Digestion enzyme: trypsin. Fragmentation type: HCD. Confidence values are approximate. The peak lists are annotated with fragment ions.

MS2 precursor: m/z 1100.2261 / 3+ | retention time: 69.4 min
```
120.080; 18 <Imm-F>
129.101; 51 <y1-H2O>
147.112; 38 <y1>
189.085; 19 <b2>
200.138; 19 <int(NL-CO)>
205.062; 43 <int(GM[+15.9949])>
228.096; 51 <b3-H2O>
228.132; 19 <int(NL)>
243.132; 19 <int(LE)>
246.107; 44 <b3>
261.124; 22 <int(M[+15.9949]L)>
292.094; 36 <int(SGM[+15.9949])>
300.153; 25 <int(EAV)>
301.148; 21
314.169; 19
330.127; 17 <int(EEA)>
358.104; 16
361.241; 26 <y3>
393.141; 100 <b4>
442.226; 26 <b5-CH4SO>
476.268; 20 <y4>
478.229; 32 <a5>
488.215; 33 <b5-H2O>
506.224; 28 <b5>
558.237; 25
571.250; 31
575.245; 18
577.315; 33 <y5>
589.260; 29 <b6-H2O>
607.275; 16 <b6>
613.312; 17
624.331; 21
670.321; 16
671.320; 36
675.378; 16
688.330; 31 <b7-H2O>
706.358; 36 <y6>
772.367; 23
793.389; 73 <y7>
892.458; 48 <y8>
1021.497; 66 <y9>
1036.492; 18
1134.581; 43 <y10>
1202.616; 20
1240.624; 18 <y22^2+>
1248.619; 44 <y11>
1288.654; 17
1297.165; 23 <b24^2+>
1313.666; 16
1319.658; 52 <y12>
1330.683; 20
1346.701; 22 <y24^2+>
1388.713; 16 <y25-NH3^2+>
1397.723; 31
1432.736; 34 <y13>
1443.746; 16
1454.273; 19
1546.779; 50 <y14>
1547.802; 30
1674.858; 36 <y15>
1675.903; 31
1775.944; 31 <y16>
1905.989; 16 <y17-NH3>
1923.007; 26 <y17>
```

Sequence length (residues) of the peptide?
30 residues in total.

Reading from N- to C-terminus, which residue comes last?
Lysine, i.e. K.

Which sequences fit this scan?
#1 TSGM[+15.9949]LTVLEEEAVFTKNLANIEVSETDTIK [firm, 99%]